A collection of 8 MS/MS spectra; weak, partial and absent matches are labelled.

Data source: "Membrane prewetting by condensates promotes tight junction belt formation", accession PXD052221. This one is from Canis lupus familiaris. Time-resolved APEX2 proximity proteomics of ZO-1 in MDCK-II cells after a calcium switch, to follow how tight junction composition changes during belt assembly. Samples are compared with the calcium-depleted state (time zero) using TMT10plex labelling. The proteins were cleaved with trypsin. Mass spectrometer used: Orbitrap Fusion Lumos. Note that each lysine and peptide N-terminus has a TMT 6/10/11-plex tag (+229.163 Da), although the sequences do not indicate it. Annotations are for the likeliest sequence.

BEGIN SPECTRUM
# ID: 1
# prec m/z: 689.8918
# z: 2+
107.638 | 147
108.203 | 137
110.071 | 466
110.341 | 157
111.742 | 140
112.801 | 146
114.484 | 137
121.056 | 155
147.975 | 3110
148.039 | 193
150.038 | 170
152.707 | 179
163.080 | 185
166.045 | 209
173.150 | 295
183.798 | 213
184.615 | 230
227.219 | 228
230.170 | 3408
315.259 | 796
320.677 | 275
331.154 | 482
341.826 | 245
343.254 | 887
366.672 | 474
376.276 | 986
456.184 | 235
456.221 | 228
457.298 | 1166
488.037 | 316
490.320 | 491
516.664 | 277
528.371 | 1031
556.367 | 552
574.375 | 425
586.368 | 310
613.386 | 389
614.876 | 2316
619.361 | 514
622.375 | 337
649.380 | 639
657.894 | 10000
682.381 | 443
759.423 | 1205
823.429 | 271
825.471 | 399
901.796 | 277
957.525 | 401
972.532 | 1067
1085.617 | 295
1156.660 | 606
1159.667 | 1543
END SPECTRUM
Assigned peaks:
| m/z | ion |
|---|---|
| 657.894 | p-CH4SO²⁺ |
| 230.170 | cleaved tag |
| 759.423 | y5-CH4SO |
| 457.298 | b2 |
| 972.532 | y7-CH4SO |
| 528.371 | a3 |
| 376.276 | y1 |
| 343.254 | b1 |
| 315.259 | a1 |
| 556.367 | b3 |
| 619.361 | y3 |
| 490.320 | y2 |
| 825.471 | b6-CH4SO |
| 613.386 | b4 |
| 823.429 | y5 |
Candidate peptides:
1) LNVGM[Oxidation]ENK (near certain, 99%)

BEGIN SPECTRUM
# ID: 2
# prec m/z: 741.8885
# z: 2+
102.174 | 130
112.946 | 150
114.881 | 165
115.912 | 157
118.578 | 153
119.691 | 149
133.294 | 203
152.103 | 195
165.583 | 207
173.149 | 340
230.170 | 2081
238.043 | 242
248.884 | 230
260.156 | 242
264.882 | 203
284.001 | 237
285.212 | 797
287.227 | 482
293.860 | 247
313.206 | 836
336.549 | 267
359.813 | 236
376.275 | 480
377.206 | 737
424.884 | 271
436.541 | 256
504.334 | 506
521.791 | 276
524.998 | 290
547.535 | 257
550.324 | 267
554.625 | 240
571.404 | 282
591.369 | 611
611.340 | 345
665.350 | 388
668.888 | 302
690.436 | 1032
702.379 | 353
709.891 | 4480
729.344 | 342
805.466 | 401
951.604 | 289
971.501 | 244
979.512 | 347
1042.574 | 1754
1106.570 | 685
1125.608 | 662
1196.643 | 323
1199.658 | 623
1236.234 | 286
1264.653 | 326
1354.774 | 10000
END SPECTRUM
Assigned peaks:
| m/z | ion |
|---|---|
| 709.891 | p-CH4SO²⁺ |
| 230.170 | cleaved tag |
| 1042.574 | y9-CH4SO |
| 690.436 | y5 |
| 377.206 | b1 |
| 1106.570 | y9 |
| 591.369 | y4 |
| 504.334 | y3 |
| 376.275 | y1 |
| 805.466 | y6 |
| 729.344 | b5-CH4SO |
Candidate peptides:
1) M[Oxidation]PGM[Oxidation]DVSGAK (very likely, 90%)

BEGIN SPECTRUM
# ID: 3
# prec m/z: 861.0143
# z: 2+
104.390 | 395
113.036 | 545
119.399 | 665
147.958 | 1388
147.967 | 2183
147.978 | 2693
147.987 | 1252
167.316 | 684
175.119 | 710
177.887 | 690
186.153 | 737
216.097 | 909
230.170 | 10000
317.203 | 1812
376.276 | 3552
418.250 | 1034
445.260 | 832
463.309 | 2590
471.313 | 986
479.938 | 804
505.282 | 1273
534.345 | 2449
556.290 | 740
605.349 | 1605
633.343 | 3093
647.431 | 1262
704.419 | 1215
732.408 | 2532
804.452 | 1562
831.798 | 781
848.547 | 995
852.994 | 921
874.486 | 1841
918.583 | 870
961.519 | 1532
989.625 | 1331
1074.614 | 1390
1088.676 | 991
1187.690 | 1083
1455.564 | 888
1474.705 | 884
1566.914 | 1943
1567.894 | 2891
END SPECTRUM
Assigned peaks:
| m/z | ion |
|---|---|
| 230.170 | cleaved tag |
| 376.276 | y1 |
| 633.343 | b4 |
| 463.309 | y2 |
| 732.408 | b5 |
| 534.345 | y3 |
| 874.486 | b7 |
| 317.203 | b1 |
| 605.349 | a4 |
| 961.519 | b8 |
| 1074.614 | b9 |
| 989.625 | y8 |
| 505.282 | b3 |
| 647.431 | y4 |
| 704.419 | a5 |
| 1187.690 | b10 |
| 418.250 | b2 |
| 216.097 | int. SQ |
| 918.583 | y7 |
Candidate peptides:
1) STSQVAASLLASK (near certain, 99%)

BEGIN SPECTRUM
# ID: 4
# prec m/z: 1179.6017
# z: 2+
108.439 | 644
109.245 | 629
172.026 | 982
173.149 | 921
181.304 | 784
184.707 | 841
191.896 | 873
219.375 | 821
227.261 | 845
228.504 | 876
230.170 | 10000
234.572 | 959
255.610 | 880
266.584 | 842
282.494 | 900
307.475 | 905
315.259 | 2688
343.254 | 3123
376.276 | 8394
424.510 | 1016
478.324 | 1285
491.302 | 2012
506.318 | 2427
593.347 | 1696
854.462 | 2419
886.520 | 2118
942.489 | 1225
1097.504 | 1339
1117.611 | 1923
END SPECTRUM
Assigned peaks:
| m/z | ion |
|---|---|
| 230.170 | cleaved tag |
| 376.276 | y1 |
| 343.254 | b1 |
| 315.259 | a1 |
| 506.318 | b2 |
| 854.462 | b5 |
| 886.520 | y6 |
| 491.302 | y2 |
| 1117.611 | y9 |
| 593.347 | b3 |
| 478.324 | a2 |
Candidate peptides:
1) IYSFNSANDSGSPANLDK (very likely, 90%)

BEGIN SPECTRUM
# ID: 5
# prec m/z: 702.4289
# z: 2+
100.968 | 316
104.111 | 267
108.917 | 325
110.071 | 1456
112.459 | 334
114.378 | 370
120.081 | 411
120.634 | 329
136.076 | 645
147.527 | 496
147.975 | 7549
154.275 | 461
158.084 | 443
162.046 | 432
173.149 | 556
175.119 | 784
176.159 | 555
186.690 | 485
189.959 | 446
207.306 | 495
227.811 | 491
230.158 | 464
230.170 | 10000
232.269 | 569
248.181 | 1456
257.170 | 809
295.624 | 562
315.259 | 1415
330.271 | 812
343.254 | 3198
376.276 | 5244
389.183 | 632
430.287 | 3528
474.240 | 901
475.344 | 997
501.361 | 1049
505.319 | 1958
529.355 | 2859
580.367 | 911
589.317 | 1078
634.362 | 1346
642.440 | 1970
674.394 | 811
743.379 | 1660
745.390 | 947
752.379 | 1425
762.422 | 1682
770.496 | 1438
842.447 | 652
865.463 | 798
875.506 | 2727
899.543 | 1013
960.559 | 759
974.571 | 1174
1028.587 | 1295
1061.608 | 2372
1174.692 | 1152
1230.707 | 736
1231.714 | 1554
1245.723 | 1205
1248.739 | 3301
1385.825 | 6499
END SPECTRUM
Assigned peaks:
| m/z | ion |
|---|---|
| 230.170 | cleaved tag |
| 376.276 | y1 |
| 430.287 | b2 |
| 343.254 | b1 |
| 529.355 | b3 |
| 875.506 | y5 |
| 1061.608 | y7 |
| 642.440 | b4 |
| 505.319 | y2 |
| 762.422 | y4 |
| 770.496 | b5 |
| 315.259 | a1 |
| 634.362 | y3 |
| 1028.587 | b7 |
| 974.571 | y6 |
| 501.361 | a3 |
| 899.543 | b6 |
| 745.390 | y4-NH3 |
Candidate peptides:
1) LSVLQEEK (likely, 65%)
2) ISVLQEEK (long shot, 30%)
I/L variants: identical fragment masses.

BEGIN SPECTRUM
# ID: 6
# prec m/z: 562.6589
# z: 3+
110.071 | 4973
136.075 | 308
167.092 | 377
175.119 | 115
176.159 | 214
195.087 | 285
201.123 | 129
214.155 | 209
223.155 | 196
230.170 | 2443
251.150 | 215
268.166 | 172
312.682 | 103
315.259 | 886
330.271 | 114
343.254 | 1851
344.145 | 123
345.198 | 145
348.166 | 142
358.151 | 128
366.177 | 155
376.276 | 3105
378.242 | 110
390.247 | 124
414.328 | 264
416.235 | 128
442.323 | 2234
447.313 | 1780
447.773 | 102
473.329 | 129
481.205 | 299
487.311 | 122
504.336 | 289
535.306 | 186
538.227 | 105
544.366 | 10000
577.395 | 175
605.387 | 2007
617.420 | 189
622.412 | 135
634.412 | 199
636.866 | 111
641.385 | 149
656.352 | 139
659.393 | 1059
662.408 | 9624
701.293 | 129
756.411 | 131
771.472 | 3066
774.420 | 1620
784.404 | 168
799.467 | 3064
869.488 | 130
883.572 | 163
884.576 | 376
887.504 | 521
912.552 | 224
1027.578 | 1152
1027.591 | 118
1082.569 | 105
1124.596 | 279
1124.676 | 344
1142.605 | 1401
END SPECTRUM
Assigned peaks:
| m/z | ion |
|---|---|
| 544.366 | y3 |
| 662.408 | b4 |
| 110.071 | imm. H |
| 376.276 | y1 |
| 771.472 | a5 |
| 799.467 | b5 |
| 230.170 | cleaved tag |
| 442.323 | b2 |
| 605.387 | b3 |
| 343.254 | b1 |
| 447.313 | y2 |
| 774.420 | y5 |
| 1142.605 | b8 |
| 1027.578 | b7 |
| 659.393 | y4 |
| 315.259 | a1 |
| 887.504 | y6 |
| 167.092 | int. GH-CO |
| 136.075 | imm. Y |
| 481.205 | int. HLDD |
| 195.087 | int. GH |
| 1124.596 | b8-H2O |
| 414.328 | a2 |
| 912.552 | b6 |
| 251.150 | int. HL |
| 634.412 | a4 |
| 223.155 | int. HL-CO |
| 577.395 | a3 |
| 366.177 | int. HLD |
| 641.385 | y4-H2O |
| 756.411 | y5-H2O |
| 869.488 | y6-H2O |
| 358.151 | int. YGH |
| 344.145 | int. LDD |
| 447.773 | b6-H2O²⁺ |
Candidate peptides:
1) IVYGHLDDPAK (near certain, 99%)

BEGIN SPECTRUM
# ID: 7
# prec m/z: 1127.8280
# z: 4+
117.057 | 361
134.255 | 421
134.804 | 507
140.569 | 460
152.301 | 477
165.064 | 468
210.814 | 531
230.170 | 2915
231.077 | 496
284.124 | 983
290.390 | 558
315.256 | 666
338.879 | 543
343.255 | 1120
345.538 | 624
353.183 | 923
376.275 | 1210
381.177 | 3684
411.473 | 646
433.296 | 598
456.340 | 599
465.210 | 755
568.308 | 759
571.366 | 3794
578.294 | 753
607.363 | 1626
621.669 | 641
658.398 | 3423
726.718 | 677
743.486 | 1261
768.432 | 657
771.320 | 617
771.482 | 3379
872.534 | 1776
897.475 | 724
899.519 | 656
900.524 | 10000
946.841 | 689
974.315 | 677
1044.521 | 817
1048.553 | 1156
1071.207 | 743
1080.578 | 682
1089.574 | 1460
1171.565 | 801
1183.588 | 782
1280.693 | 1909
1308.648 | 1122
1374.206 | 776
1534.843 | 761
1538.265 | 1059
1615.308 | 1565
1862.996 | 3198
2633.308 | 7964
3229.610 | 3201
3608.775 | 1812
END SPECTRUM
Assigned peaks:
| m/z | ion |
|---|---|
| 900.524 | b6 |
| 2633.308 | y21 |
| 571.366 | b3 |
| 381.177 | int. EPPG |
| 658.398 | b4 |
| 771.482 | b5 |
| 1862.996 | y14 |
| 230.170 | cleaved tag |
| 1280.693 | b10 |
| 3608.775 | y32 |
| 872.534 | a6 |
| 607.363 | y4 |
| 1089.574 | y17²⁺ |
| 743.486 | a5 |
| 376.275 | y1 |
| 1048.553 | y9 |
| 1308.648 | y21-NH3²⁺ |
| 343.255 | b1 |
| 284.124 | int. PGE |
| 353.183 | y5-NH3²⁺ |
| 1044.521 | y27³⁺ |
| 1534.843 | y11 |
| 1080.578 | y17-H2O²⁺ |
| 726.718 | y17³⁺ |
| 315.256 | a1 |
| 621.669 | y14³⁺ |
| 456.340 | b2 |
| 433.296 | y2 |
Candidate peptides:
1) LLDSLEPPGEPGPSGSIPENDTVDGRDEKPAASDSSGK (very likely, 90%)

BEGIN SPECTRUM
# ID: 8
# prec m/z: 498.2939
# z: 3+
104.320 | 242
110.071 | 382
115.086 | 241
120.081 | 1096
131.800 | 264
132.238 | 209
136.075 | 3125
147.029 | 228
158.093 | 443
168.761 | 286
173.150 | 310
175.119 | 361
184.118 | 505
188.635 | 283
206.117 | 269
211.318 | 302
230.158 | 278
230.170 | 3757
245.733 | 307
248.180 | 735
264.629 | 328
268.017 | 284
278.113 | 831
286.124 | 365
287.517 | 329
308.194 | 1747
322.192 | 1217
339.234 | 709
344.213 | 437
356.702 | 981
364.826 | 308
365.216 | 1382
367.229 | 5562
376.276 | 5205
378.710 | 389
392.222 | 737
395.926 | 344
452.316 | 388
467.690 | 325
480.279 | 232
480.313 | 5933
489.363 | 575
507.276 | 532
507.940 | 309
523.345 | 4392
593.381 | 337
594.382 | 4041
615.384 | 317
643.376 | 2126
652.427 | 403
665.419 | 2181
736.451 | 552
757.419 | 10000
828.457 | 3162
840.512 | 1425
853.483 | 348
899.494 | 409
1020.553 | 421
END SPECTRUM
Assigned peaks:
| m/z | ion |
|---|---|
| 757.419 | b4 |
| 480.313 | b2 |
| 367.229 | b1 |
| 376.276 | y1 |
| 523.345 | y2 |
| 594.382 | y3 |
| 230.170 | cleaved tag |
| 828.457 | b5 |
| 136.075 | imm. Y |
| 665.419 | y4 |
| 643.376 | b3 |
| 322.192 | b3²⁺ |
| 120.081 | imm. F |
| 278.113 | int. YN |
| 339.234 | a1 |
| 736.451 | y5 |
| 184.118 | b1²⁺ |
| 899.494 | b6 |
| 452.316 | a2 |
| 110.071 | imm. H |
| 615.384 | a3 |
Candidate peptides:
1) HLYNAAAFK (near certain, 99%)